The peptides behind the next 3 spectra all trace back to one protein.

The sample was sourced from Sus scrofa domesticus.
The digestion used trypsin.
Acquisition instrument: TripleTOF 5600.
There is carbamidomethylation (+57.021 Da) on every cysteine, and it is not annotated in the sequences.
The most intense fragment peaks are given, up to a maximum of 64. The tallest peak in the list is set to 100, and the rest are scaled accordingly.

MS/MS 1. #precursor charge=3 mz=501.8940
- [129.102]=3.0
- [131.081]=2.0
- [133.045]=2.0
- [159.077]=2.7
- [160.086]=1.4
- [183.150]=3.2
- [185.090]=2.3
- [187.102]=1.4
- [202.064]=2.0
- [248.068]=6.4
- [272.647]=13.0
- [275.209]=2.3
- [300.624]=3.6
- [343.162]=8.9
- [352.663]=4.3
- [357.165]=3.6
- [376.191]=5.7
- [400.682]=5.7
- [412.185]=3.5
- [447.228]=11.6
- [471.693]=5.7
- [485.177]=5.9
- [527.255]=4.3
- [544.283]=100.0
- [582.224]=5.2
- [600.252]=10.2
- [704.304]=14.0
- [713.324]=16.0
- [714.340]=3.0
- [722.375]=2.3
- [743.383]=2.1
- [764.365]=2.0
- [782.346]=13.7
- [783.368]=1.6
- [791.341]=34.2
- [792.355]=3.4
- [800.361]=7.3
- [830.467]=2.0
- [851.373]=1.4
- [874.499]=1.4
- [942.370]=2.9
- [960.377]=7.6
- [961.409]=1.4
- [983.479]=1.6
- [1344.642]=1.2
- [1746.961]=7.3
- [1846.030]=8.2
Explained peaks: {"y3 +NSR": 376.191, "y4 +A": 447.228, "y5 +P": 544.283, "y5++": 272.647, "y6 +C": 704.304, "y6++": 352.663, "y7 +S": 791.341, "b2 +SP": 185.090, "b4 +AS": 343.162, "b6 +CP": 600.252, "b7 +L": 713.324, "b8 +S": 800.361, "b9 +C": 960.377, "y5-NH3": 527.255, "y9-H2O": 983.479, "b5-H2O": 485.177, "b6-H2O": 582.224, "b8-H2O": 782.346, "b9-H2O": 942.370, "int. AS-CO": 131.081, "int. AS": 159.077, "int. SC": 248.068}
Proposed sequence: SPASCPLSCPANSR
Estimated probability: 98%

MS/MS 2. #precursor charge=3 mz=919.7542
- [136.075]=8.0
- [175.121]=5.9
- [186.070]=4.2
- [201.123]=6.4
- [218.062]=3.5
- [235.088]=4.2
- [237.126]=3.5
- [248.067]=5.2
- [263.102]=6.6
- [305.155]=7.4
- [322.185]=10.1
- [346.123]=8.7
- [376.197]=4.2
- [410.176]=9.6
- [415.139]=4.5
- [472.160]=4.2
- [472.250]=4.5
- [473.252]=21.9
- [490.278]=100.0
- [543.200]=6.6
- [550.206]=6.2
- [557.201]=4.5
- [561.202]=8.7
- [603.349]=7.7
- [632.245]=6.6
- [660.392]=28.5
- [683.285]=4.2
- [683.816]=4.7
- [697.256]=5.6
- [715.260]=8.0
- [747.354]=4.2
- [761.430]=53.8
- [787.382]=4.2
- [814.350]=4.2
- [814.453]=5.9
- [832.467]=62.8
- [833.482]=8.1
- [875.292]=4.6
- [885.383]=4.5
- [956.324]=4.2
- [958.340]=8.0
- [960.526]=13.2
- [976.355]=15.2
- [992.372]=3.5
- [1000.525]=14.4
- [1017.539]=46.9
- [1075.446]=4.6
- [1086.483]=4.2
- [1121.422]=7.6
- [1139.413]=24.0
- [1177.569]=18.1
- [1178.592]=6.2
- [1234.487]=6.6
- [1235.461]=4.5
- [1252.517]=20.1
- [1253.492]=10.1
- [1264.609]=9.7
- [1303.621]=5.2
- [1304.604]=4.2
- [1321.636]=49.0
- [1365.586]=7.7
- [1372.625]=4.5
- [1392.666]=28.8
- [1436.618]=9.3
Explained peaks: {"y1 +R": 175.121, "y2 +F": 322.185, "y4 +PA": 490.278, "y6 +GL": 660.392, "y7 +T": 761.430, "y8 +A": 832.467, "y9 +Q": 960.526, "y10 +G": 1017.539, "y11 +C": 1177.569, "y12 +S": 1264.609, "y13 +G": 1321.636, "y14 +A": 1392.666, "b2 +FD": 263.102, "b3 +F": 410.176, "b4 +M[+15.9949]": 557.201, "b7 +GTC": 875.292, "b8 +T": 976.355, "b9 +Y": 1139.413, "b10 +L": 1252.517, "b11 +L": 1365.586, "b12 +A": 1436.618, "y2-NH3": 305.155, "y3-NH3": 376.197, "y4-NH3": 473.252, "y4-NH3++": 237.126, "y8-H2O": 814.453, "y9-NH3++": 472.250, "y10-NH3": 1000.525, "y13-H2O": 1303.621, "y13-NH3": 1304.604, "b6-H2O": 697.256, "b8-H2O": 958.340, "b9-H2O": 1121.422, "b10-H2O": 1234.487, "b12-CH4SO": 1372.625, "int. SC": 248.067, "imm Y": 136.075}
Proposed sequence: FDFM[+15.9949]GTCTYLLAGSCGQATGLPAFR
Estimated probability: 99%

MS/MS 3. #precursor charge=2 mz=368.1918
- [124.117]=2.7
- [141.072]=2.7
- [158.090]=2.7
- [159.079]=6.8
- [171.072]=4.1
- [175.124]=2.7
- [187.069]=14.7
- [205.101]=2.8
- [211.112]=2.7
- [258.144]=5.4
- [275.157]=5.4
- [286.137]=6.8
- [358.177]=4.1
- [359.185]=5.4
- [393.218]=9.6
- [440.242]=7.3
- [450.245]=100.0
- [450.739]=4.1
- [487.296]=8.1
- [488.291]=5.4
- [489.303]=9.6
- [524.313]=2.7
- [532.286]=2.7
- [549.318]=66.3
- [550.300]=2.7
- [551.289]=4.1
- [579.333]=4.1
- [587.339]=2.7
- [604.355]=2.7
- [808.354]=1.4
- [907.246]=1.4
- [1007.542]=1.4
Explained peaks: {"y3 +FAR": 393.218, "y4 +G": 450.245, "y5 +V": 549.318, "y5++": 275.157, "b2 +GE": 187.069, "b3 +V": 286.137, "y1-NH3": 158.090, "y5-NH3": 532.286, "a2": 159.079, "a3": 258.144, "precursor-H2O++": 359.185}
Proposed sequence: GEVGFAR
Estimated probability: 85%
Next best: other 15%

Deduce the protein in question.
Fc gamma binding protein (FCGBP, A0A8D1ZJ65).